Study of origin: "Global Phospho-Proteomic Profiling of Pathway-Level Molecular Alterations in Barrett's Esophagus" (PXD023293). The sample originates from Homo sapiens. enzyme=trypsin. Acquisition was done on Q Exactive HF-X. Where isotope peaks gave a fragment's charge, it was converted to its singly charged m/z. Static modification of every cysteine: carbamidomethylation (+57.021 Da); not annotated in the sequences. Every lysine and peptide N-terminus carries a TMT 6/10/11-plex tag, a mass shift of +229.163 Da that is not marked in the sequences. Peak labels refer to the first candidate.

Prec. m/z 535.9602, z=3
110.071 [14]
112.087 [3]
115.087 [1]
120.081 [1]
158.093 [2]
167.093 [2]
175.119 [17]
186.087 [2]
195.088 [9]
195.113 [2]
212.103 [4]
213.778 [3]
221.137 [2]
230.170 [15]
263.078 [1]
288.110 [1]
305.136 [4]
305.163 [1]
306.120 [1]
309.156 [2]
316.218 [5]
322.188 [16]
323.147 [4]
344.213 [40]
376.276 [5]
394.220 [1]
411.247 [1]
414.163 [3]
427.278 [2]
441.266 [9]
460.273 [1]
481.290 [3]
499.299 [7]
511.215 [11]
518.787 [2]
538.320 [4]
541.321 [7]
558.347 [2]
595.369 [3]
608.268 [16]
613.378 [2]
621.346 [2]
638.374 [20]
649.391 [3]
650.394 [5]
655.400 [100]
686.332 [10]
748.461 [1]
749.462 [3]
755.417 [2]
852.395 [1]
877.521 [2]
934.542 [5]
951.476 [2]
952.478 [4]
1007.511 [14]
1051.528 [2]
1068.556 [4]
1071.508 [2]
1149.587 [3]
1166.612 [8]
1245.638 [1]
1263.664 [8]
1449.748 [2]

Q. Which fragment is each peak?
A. 175.119 y1, 558.347 y4, 655.400 y5, 1068.556 y9, 344.213 b1, 441.266 b2, 538.320 b3, 951.476 b7, 158.093 y1-NH3, 427.278 y3-NH3, 541.321 y4-NH3, 638.374 y5-NH3, 1051.528 y9-NH3, 1245.638 y11-NH3, 316.218 a1, 195.113 int PP, 212.103 int PN, 309.156 int PPN, 414.163 int PNSD, 481.290 int PNLR, 511.215 int PPNSD, 608.268 int PPPNSD, 112.087 immonium R-NH3, 230.170 tag ion

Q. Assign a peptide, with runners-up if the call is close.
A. NPPPNSDPNLRR
Probability: 99%
Runners-up: -

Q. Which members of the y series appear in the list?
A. y1, y4, y5 and y9.

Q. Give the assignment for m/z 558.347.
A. Peak m/z 558.347 -> y4: the last 4 residues (NLRR), charge 1+.

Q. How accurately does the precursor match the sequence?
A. The calculated m/z comes out at 535.9601, for an error of +0.1 ppm.